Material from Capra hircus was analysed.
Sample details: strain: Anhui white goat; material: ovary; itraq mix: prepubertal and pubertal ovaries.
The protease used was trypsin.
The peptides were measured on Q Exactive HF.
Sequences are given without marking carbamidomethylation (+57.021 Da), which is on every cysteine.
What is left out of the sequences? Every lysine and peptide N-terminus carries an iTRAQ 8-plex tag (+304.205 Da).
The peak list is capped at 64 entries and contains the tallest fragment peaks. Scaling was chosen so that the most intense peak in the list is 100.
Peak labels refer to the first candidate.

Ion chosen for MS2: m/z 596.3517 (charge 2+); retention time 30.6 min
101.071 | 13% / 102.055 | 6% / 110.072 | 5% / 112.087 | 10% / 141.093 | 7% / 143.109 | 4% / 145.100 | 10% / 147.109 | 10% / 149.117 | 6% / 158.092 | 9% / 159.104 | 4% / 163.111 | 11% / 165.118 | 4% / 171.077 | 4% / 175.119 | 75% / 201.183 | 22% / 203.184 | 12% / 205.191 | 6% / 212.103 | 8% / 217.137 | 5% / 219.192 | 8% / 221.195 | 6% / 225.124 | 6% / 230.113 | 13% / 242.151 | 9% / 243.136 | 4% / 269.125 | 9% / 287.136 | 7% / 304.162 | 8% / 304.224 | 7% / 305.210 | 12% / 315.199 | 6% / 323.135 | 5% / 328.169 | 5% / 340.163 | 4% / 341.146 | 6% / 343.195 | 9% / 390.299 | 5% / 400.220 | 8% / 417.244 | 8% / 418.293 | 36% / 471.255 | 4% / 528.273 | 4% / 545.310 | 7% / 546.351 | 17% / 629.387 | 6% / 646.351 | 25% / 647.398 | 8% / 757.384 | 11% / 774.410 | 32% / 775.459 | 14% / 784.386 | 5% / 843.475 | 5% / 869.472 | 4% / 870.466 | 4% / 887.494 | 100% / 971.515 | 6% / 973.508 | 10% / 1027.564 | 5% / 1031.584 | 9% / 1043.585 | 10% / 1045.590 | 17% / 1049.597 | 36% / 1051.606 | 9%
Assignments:
101.071  imm(Q)
102.055  imm(E)
112.087  imm(R-NH3)
158.092  y1-NH3
175.119  y1
287.136  y2-NH3
304.162  y2
305.210  intact tag
343.195  TQL internal
390.299  a1
400.220  y3-NH3
417.244  y3
418.293  b1
471.255  QTQL internal
528.273  y4-NH3
545.310  y4
546.351  b2
629.387  b3-H2O
646.351  y5
647.398  b3
757.384  y6-NH3
774.410  y6
775.459  b4
Likeliest peptide: LQTQLER (very strong, 99%)
Calculated mass: 1190.6926 Da
Precursor mass error: -3.1 ppm
Intensity explained: 44%
Cleavages seen: 6 of 6
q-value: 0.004
Observed mass: 1190.689 Da